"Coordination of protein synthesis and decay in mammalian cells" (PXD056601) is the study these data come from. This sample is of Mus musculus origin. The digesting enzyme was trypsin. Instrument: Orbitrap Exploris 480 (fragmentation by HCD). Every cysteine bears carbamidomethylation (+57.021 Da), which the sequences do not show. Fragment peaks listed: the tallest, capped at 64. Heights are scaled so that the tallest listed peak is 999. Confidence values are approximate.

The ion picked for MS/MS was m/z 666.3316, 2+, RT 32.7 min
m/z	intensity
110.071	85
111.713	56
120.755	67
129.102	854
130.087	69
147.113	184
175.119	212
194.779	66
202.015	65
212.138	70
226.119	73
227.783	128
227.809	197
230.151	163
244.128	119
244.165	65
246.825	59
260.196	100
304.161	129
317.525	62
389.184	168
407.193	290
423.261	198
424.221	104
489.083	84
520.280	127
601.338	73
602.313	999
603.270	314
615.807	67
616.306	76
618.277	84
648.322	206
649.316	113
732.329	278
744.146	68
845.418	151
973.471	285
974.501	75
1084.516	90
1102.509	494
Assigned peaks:
m/z 175.119: y1
m/z 304.161: y2
m/z 618.277: y5
m/z 732.329: y6
m/z 845.418: y7
m/z 973.471: y8
m/z 1102.509: y9
m/z 615.807: y10++
m/z 230.151: b2
m/z 1084.516: y9-H2O
m/z 212.138: b2-H2O
m/z 616.306: y10++ iso1
Top hit: TKEQINQGEER
Confidence: firm, 99%
Mass error: +0.7 ppm
Share of listed intensity explained: 29%
Source protein: Structural maintenance of chromosomes protein 6 (Smc6, Q924W5)
Residues: 239-249
Species: Mus musculus
Order not shown by the fragments: Q7-E9